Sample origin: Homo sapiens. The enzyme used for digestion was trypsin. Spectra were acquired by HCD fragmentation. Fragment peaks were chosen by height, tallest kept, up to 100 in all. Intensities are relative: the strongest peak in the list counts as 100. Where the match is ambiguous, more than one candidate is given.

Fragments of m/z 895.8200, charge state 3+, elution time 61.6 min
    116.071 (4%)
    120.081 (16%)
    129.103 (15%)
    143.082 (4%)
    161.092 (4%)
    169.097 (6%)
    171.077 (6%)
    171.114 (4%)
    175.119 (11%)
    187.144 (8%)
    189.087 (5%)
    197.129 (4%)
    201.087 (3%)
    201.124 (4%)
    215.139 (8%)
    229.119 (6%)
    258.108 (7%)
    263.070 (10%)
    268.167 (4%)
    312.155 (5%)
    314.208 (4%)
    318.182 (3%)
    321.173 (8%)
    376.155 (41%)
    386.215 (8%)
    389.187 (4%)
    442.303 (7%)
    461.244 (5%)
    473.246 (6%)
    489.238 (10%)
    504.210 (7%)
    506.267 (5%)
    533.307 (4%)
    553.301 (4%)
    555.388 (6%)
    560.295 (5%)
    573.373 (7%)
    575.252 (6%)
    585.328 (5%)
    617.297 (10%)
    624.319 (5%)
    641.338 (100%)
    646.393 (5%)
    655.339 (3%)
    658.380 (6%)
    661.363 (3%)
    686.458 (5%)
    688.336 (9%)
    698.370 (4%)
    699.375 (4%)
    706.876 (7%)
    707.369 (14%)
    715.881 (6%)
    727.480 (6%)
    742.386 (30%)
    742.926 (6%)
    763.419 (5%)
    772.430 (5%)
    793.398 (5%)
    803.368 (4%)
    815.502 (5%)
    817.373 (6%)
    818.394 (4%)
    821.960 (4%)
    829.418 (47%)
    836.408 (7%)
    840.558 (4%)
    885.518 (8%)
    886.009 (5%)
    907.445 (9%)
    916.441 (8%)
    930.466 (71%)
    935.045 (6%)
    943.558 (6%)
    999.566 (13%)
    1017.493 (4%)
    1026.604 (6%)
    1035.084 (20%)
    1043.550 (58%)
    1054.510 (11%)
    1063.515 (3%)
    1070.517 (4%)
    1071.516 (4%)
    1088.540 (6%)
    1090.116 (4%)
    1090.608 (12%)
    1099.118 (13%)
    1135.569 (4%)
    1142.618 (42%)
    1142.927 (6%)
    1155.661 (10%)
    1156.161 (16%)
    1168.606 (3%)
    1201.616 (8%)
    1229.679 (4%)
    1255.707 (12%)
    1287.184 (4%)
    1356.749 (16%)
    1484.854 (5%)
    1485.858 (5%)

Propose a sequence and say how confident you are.
- IDM(ox)LQAEVTALKTLVITSTPASPNR (prob. 0.99)

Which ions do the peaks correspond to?
175.119 → y1 +R
386.215 → y3 +PN
473.246 → y4 +S
641.338 → y6 +PA
321.173 → y6^2
742.386 → y7 +T
829.418 → y8 +S
930.466 → y9 +T
1043.550 → y10 +I
1142.618 → y11 +V
1255.707 → y12 +L
1356.749 → y13 +T
1484.854 → y14 +K
742.926 → y14^2
885.518 → y17^2 +TAL
935.045 → y18^2 +V
999.566 → y19^2 +E
1035.084 → y20^2 +A
1099.118 → y21^2 +Q
1155.661 → y22^2 +L
229.119 → b2 +ID
376.155 → b3 +M(ox)
489.238 → b4 +L
617.297 → b5 +Q
688.336 → b6 +A
817.373 → b7 +E
916.441 → b8 +V
1017.493 → b9 +T
1088.540 → b10 +A
1201.616 → b11 +L
715.881 → b13^2 +KT
772.430 → b14^2 +L
821.960 → b15^2 +V
1090.116 → y21-H2O^2
1090.608 → y21-NH3^2
312.155 → b3-CH4SO
553.301 → b5-CH4SO
1070.517 → b10-H2O
706.876 → b13-H2O^2
707.369 → b13-NH3^2
763.419 → b14-H2O^2
201.124 → a2
461.244 → a4
161.092 → TS-CO internal
169.097 → PA internal
171.077 → TS-H2O internal
187.144 → TL-CO internal
189.087 → TS internal
197.129 → TL-H2O internal
201.087 → AE internal
215.139 → TL internal
263.070 → DM(ox) internal
314.208 → TLV internal
389.187 → M(ox)LQ internal
442.303 → KTLV internal
504.210 → DM(ox)LQ internal
1071.516 → b10-H2O isotope
1156.161 → y22^2 isotope
1485.858 → y14 isotope

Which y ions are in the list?
y1, y3, y4, y6, y7, y8, y9, y10, y11, y12, y13, y14, y17, y18, y19, y20, y21 and y22.

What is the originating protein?
Guanine nucleotide exchange factor for Rab-3A (RAB3IL1, Q8TBN0), residues 147 to 171.

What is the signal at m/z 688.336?
You are looking at b6 at m/z 688.336, which corresponds to the first 6 residues (IDMLQA), charge 1+.